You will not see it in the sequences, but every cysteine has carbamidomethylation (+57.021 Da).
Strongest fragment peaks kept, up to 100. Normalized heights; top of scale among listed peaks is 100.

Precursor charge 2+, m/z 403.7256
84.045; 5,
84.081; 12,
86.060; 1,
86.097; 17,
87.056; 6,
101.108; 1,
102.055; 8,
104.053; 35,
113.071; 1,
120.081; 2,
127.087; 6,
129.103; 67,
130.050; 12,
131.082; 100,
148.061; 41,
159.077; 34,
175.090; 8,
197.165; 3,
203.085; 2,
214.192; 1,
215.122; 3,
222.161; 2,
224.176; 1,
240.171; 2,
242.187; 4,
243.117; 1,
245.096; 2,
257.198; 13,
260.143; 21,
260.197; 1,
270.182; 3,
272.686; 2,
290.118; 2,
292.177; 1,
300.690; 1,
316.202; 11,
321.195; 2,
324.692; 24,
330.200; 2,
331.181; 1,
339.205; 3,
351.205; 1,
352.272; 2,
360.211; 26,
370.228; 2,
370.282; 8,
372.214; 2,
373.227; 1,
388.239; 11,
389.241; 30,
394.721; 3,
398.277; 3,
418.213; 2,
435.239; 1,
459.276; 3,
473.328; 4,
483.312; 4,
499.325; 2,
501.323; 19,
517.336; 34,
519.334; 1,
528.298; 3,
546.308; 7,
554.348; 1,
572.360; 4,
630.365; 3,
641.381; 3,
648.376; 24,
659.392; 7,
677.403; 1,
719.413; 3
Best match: SAMKKIE, firm, 99%
Modified residues: none
Precursor error: -0.2 ppm
Intensity explained: 79%
Cleavages seen: 6 of 6
Order not fixed by the main ion series: none
Peak identities: 84.045 -> imm E-H2O | 84.081 -> imm K-NH3 | 86.097 -> imm L/I | 101.108 -> imm K | 102.055 -> imm E | 104.053 -> imm M | 130.050 -> y1-H2O+ | 131.082 -> a2+ | 148.061 -> y1+ | 159.077 -> b2+ | 175.090 -> internal AM-CO | 203.085 -> internal AM | 214.192 -> internal KI-CO | 242.187 -> internal KI | 257.198 -> internal KK | 260.143 -> internal MK | 290.118 -> b3+ | 321.195 -> b6-H2O++ | 324.692 -> y5++ | 330.200 -> b6++ | 331.181 -> internal AMK | 351.205 -> y6-H2O++ | 360.211 -> y6++ | 370.282 -> internal KKI | 372.214 -> y3-NH3+ | 388.239 -> internal MKK | 389.241 -> y3+ | 394.721 -> p-H2O++ | 418.213 -> b4+ | 459.276 -> internal AMKK | 499.325 -> y4-H2O+ | 501.323 -> internal MKKI | 517.336 -> y4+ | 528.298 -> b5-H2O+ | 546.308 -> b5+ | 630.365 -> y5-H2O+ | 641.381 -> b6-H2O+ | 648.376 -> y5+ | 659.392 -> b6+ | 719.413 -> y6+

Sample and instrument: Species of origin: Homo sapiens. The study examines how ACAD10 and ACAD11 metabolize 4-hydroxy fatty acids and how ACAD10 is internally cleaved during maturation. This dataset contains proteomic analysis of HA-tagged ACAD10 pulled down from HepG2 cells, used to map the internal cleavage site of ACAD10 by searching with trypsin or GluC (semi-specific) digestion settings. The sample: material: cell lysate affinity pull-down; extract: anti-HA pull-down. Proteins were proteolysed with Glu-C. The fragmentation method was HCD, and the measurements were made on Orbitrap Fusion Lumos.